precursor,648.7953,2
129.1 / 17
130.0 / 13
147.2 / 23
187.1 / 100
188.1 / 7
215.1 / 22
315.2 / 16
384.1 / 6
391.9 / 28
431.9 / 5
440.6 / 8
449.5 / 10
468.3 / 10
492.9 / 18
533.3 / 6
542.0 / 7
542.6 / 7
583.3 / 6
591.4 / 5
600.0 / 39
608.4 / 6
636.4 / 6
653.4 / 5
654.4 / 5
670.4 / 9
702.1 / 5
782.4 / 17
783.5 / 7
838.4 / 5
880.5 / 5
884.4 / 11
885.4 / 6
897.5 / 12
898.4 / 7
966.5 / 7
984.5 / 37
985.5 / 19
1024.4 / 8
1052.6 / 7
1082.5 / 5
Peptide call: DVSDERLS[Phospho]PAK - very high
Formula: C50H86N15O23P
Calculated mass: 1295.5759 Da
Species: Mus musculus
Measured neutral mass: 1295.576 Da
Stretches of unproven order: S3-D4, E5-R6, L7-S8, P9-A10
Explained peaks:
m/z 187.1: a2
m/z 600.0: p-H3PO4 2+
m/z 984.5: y9-H3PO4
m/z 391.9: y7-H3PO4 2+
m/z 147.2: y1
m/z 215.1: b2
m/z 985.5: y9-H3PO4 13C
m/z 492.9: y9-H3PO4 2+
m/z 782.4: y7-H3PO4
m/z 129.1: y1-H2O
m/z 315.2: y3
m/z 897.5: y8-H3PO4
m/z 884.4: b8-H3PO4
m/z 449.5: y8-H3PO4 2+
m/z 898.4: y8-H3PO4 13C
m/z 783.5: y7-H3PO4 13C
m/z 1052.6: b10-H3PO4
m/z 542.0: y9 2+
m/z 885.4: b8-H3PO4 13C
m/z 384.1: y4-H3PO4
m/z 431.9: y7-H2O 2+
m/z 653.4: y6-H3PO4
m/z 1082.5: y9
m/z 880.5: y7
m/z 702.1: b6
m/z 591.4: y10 2+

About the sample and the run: The sample was obtained from Mus musculus. Measurements were performed with Orbitrap Fusion Lumos as the instrument. Low-resolution MS/MS; allow 0.5 m/z on fragment masses.